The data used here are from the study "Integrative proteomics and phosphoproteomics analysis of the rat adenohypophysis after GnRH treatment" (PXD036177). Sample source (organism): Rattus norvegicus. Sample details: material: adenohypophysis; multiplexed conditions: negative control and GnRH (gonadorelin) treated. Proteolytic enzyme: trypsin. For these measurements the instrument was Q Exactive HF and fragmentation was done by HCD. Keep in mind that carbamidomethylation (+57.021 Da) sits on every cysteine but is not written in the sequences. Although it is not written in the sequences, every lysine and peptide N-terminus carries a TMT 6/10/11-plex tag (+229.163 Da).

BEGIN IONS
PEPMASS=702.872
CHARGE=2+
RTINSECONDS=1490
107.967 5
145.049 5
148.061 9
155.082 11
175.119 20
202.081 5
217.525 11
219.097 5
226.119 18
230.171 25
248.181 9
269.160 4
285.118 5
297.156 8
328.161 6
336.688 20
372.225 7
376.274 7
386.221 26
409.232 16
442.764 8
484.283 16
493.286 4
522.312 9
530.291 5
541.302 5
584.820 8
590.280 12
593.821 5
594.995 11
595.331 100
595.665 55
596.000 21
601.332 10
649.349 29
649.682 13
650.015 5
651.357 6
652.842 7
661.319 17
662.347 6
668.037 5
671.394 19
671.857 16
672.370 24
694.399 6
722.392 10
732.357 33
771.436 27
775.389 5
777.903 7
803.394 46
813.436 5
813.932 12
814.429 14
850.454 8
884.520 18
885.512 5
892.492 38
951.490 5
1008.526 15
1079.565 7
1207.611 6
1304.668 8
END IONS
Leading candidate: YHAAVLTNSAE - very high
Mods: only the fixed ones
Molecular formula: C59[13C]4H98N15[15N]O20
Calculated monoisotopic mass: 1403.7248 Da
Share of listed intensity explained: 21%
Cleavages seen: 8 of 10
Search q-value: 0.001
Organism: Rattus norvegicus
Peptide ends: one end was not made by the enzyme
Order not fixed by the main ion series: Y1-H2, N8-S9
Annotation: 148.061 -> y1, 219.097 -> y2, 230.171 -> whole tag, 386.221 -> b5²⁺, 442.764 -> b6²⁺, 484.283 -> b7-H2O²⁺, 493.286 -> b7²⁺, 530.291 -> b2, 541.302 -> b8-H2O²⁺, 584.820 -> b9-H2O²⁺, 593.821 -> b9²⁺, 601.332 -> b3, 672.370 -> b4, 771.436 -> b5, 884.520 -> b6